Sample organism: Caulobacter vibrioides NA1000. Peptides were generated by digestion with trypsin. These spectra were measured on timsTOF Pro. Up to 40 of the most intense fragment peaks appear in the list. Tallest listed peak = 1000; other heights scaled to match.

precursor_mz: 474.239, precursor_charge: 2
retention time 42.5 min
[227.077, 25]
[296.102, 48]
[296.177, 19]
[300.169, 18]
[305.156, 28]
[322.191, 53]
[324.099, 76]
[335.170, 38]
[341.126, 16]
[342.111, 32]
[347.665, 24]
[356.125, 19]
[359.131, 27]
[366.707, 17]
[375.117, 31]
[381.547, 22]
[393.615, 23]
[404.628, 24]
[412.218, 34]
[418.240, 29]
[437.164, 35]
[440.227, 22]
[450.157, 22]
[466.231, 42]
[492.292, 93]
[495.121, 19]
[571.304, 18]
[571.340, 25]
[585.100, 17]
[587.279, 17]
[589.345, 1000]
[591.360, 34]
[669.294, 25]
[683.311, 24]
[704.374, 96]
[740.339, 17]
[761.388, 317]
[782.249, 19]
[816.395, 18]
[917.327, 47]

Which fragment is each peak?
y2-NH3 at 305.156 | y2 at 322.191 | b3-H2O at 341.126 | b3 at 359.131 | y3-NH3 at 418.240 | y4 at 492.292 | y5 at 589.345 | y6 at 704.374 | y7 at 761.388

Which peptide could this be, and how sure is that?
* WGDPGIFR	99%

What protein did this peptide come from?
Metal-dependent hydrolase (CCNA_01406, A0A0H3C6G1), residues 239 to 246.

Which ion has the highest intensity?
m/z 589.345 represents y5, namely the last 5 residues (PGIFR), charge 1+.

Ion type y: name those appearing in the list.
y2, y4, y5, y6 and y7.